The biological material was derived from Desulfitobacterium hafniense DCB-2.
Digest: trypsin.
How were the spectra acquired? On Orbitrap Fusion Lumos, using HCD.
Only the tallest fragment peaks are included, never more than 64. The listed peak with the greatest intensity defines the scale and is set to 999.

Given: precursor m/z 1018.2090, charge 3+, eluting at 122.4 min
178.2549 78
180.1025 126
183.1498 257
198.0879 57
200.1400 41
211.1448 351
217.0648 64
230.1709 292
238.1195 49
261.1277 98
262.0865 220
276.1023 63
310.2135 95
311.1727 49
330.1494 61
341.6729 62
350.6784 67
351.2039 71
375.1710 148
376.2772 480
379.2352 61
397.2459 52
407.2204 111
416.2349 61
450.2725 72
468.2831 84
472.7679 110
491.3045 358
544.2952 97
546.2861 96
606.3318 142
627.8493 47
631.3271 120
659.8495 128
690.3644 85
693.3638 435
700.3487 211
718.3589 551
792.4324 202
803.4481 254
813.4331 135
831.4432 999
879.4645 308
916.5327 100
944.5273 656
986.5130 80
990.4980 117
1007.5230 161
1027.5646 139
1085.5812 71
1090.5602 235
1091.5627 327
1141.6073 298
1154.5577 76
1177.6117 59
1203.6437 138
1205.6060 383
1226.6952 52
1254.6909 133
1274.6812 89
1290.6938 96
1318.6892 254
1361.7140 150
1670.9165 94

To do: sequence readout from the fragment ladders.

The precursor ion (m/z 1018.2090, charge 3+) has a neutral mass of 3051.605 Da.

We read the y series from the C-terminus, starting from water plus a proton (19.018):
y1 376.2772: +357.2594 = K(+229.16)
y2 491.3045: +115.0273 = D
y3 606.3318: +115.0273 = D
y4 693.3638: +87.0320 = S
y5 792.4324: +99.0686 = V
y6 879.4645: +87.0321 = S
y7 1007.5230: +128.0585 = Q
y8 1154.5577: +147.0347 = M(+15.99)
The whole peptide (MH+) lies 1898.05 above the last y ion, matching unidentified residues

b series from the N-terminal end, starting value H+ (1.007):
b ion 416.2349: +415.2276 = a gap (could be W, or A + D, or E + G, after taking off the terminal +229.16, in either order)
b ion 544.2952: +128.0603 = Q
b ion 631.3271: +87.0319 = S
b ion 718.3589: +87.0318 = S
b ion 831.4432: +113.0843 = L/I
b ion 944.5273: +113.0841 = L/I
b ion 1091.5627: +147.0354 = M(+15.99)
b ion 1205.6060: +114.0433 = N
b ion 1318.6892: +113.0832 = L/I

Across the two ladders, b 1318.6892 to the complement of y 1154.5577: 580.37 = unidentified residues

Together the steps give [415.2276]QSSLLM(ox)NL[580.37]M(ox)QSVSDDK(tmt), with each open stretch written as its mass. Any L could be I.

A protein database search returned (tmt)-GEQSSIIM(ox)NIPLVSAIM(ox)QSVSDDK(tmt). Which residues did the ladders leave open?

(tmt)-GE weighs 415.227, for the gap of 415.2276.
PLVSAI weighs 580.358, for the gap of 580.37.
Its calculated mass is 3051.587 Da, and the precursor gives 3051.605.

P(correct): 0.99
Fragment ions:
mz,ion
183.1498,internal IP-CO
211.1448,internal IP
230.1709,tag ion
261.1277,internal IM(ox)
262.0865,internal M(ox)N
276.1023,internal M(ox)Q
310.2135,internal PLV
375.1710,internal IM(ox)N
376.2772,y1
397.2459,internal PLVS
416.2349,b2
468.2831,internal PLVSA
491.3045,y2
544.2952,b3
606.3318,y3
631.3271,b4
690.3644,a5
693.3638,y4
700.3487,b5-H2O
718.3589,b5
792.4324,y5
803.4481,a6
813.4331,b6-H2O
831.4432,b6
879.4645,y6
916.5327,a7
944.5273,b7
990.4980,y7-NH3
1007.5230,y7
1027.5646,b8-CH4SO
1090.5602,y8-CH4SO
1091.5627,b8
1141.6073,b9-CH4SO
1154.5577,y8
1177.6117,a9
1203.6437,y9-CH4SO
1205.6060,b9
1254.6909,b10-CH4SO
1274.6812,y10-CH4SO
1290.6938,a10
1318.6892,b10
1361.7140,y11-CH4SO
1670.9165,y14-CH4SO